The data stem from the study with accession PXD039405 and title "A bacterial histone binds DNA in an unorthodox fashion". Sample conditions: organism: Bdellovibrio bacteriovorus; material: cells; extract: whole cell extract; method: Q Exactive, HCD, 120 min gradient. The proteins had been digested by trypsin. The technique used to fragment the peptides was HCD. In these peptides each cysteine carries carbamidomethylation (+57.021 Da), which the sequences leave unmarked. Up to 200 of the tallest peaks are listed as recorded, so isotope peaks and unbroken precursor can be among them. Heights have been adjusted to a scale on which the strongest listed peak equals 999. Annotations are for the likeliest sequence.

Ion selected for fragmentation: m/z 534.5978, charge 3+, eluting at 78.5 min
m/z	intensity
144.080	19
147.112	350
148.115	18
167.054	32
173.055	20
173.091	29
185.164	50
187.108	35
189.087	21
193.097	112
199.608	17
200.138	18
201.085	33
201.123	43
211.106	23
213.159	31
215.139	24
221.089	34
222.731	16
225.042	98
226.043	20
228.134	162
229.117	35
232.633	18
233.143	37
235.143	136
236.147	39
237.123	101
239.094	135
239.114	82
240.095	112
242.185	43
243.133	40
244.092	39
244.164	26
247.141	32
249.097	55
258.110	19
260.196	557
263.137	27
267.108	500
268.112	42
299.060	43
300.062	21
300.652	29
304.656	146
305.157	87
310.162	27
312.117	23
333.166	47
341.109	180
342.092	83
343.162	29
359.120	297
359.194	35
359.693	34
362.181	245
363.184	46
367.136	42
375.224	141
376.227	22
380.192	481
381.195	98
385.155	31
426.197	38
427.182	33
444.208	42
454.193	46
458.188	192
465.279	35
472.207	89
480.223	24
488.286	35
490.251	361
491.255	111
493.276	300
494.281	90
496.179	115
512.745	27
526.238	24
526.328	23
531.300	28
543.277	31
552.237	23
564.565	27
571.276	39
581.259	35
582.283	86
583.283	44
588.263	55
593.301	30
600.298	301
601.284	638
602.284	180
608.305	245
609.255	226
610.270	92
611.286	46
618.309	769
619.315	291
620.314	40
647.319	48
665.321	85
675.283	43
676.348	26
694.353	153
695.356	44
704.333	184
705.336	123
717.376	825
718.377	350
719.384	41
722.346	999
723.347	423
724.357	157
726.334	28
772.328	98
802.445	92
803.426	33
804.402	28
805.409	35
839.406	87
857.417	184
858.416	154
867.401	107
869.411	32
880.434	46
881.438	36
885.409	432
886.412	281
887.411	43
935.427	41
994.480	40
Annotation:
| m/z | ion |
|---|---|
| 147.112 | y1 |
| 260.196 | y2 |
| 375.224 | y3 |
| 490.251 | y4 |
| 618.309 | y5 |
| 717.376 | y6 |
| 359.194 | y6++ |
| 880.434 | y7 |
| 994.480 | y9 |
| 267.108 | b2 |
| 380.192 | b3 |
| 493.276 | b4 |
| 247.141 | b4++ |
| 608.305 | b5 |
| 304.656 | b5++ |
| 665.321 | b6 |
| 333.166 | b6++ |
| 722.346 | b7 |
| 885.409 | b8 |
| 242.185 | y2-H2O |
| 600.298 | y5-H2O |
| 601.284 | y5-NH3 |
| 300.652 | y5-H2O++ |
| 249.097 | b2-H2O |
| 362.181 | b3-H2O |
| 647.319 | b6-H2O |
| 704.333 | b7-H2O |
| 867.401 | b8-H2O |
| 239.114 | a2 |
| 465.279 | a4 |
| 694.353 | a7 |
| 857.417 | a8 |
| 173.055 | internal-DG |
| 200.138 | internal-VQ-CO |
| 201.123 | internal-ID-CO |
| 215.139 | internal-EI-CO |
| 228.134 | internal-VQ |
| 229.117 | internal-ID |
| 235.143 | internal-YV-CO |
| 243.133 | internal-EI |
| 244.092 | internal-QD |
| 263.137 | internal-YV |
| 343.162 | internal-VQD |
| 359.120 | internal-QDD |
| 458.188 | internal-VQDD |
| 472.207 | internal-QDDI |
| 148.115 | y1 13C |
| 236.147 | internal-YV-CO 13C |
| 268.112 | b2 13C |
| 305.157 | b5++ 13C |
| 363.184 | b3-H2O 13C |
| 376.227 | y3 13C |
| 381.195 | b3 13C |
| 491.255 | y4 13C |
| 494.281 | b4 13C |
| 602.284 | y5-NH3 13C |
| 619.315 | y5 13C |
| 620.314 | y5 13C2 |
| 695.356 | a7 13C |
| 705.336 | b7-H2O 13C |
| 718.377 | y6 13C |
| 719.384 | y6 13C2 |
| 723.347 | b7 13C |
| 724.357 | b7 13C2 |
| 858.416 | a8 13C |
| 881.438 | y7 13C |
| 886.412 | b8 13C |
| 887.411 | b8 13C2 |
First choice: HEIIDGGYVQDDIK
Match probability: 99%
Chemical formula: C70H108N18O25 | Calculated mass: 1600.7733 Da | Mass error: -1.1 ppm | Share of listed intensity explained: 79% | Cleavages seen: 12 of 13 | Neutral mass: 1600.772 Da | Order taken from the database: H1-E2